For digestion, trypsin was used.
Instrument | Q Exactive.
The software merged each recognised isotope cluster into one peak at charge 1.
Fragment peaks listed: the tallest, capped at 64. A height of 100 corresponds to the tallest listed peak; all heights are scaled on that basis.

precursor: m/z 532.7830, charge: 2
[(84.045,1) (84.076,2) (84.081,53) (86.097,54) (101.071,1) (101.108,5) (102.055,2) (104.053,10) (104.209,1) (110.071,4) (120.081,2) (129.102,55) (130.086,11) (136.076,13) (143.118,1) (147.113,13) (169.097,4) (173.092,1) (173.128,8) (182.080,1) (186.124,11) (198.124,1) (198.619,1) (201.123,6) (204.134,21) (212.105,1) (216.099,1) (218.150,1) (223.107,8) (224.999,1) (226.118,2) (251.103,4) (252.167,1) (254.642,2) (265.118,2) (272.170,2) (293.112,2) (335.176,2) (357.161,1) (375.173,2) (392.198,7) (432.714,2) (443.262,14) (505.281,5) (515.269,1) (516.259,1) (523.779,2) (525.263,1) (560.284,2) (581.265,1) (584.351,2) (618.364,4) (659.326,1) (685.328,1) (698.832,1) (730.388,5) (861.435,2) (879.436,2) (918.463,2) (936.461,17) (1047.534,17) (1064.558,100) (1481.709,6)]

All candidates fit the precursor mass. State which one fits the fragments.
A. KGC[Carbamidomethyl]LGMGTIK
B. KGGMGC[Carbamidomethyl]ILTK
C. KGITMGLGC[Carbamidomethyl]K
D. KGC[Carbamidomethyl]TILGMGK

Pick D, KGC[Carbamidomethyl]TILGMGK.

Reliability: confident, 99%
Fragment matches: 84.081 (imm K-NH3), 86.097 (imm L/I), 101.108 (a(1)), 104.053 (imm M), 129.102 (y(1)-H2O), 130.086 (y(1)-NH3), 147.113 (y(1)), 169.097 (b(2)-NH3), 186.124 (b(2)), 204.134 (y(2)), 335.176 (y(3)), 375.173 (y(4)-NH3), 392.198 (y(4)), 505.281 (y(5)), 523.779 (precursor-H2O++), 560.284 (b(5)), 618.364 (y(6)), 730.388 (b(7)), 861.435 (b(8)), 879.436 (y(8)), 918.463 (b(9)), 936.461 (y(9)), 1064.558 (precursor)